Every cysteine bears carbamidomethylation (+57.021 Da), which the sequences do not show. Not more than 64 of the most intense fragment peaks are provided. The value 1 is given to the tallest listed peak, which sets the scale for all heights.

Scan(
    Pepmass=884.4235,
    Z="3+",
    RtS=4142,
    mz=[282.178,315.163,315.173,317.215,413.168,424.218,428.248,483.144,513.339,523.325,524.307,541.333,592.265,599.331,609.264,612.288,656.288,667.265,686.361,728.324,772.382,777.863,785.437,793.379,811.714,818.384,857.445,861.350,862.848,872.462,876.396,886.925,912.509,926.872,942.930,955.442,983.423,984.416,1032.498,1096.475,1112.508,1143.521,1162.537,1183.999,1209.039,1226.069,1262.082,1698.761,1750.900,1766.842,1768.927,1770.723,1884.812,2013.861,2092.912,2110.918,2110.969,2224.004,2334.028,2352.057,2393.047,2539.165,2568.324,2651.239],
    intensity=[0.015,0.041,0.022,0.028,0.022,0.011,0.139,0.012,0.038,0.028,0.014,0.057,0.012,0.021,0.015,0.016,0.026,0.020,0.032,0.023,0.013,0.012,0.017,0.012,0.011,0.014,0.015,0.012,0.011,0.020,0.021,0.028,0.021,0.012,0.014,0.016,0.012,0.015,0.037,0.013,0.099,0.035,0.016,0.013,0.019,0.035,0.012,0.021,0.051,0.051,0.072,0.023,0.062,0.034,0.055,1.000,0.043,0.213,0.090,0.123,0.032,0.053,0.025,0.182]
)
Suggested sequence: ISVQIPEADKDMYECSVSHAMLK, probability 0.99
Mods: only the fixed ones | Precursor mass error: +1.7 ppm | Intensity explained: 74% | Cleavages seen: 13 of 22 | From protein: MHC class I antigen (Sasa-ZBA, D0UGE1) | Location: 276-298 | Residues the ladder does not order: I1-S2, A8-D9, K10-D11, M12-E14, H19-K23
Assignments:
282.178,b3-H2O
413.168,internal-PEAD
428.248,b4
513.339,a5
523.325,b5-H2O
524.307,b5-NH3
541.333,b5
599.331,y5
656.288,internal-PEADKD
686.361,y6
728.324,y12^2
785.437,y7
872.462,y8
1032.498,y9
1112.508,y19^2
1143.521,y10-H2O
1226.069,y21^2
1698.761,y14
1884.812,y16
2013.861,y17
2092.912,y18-H2O
2110.918,y18
2224.004,y19
2334.028,y20-H2O
2352.057,y20
2651.239,precursor

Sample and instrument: Proteins were digested with trypsin. MS instrument: timsTOF Pro.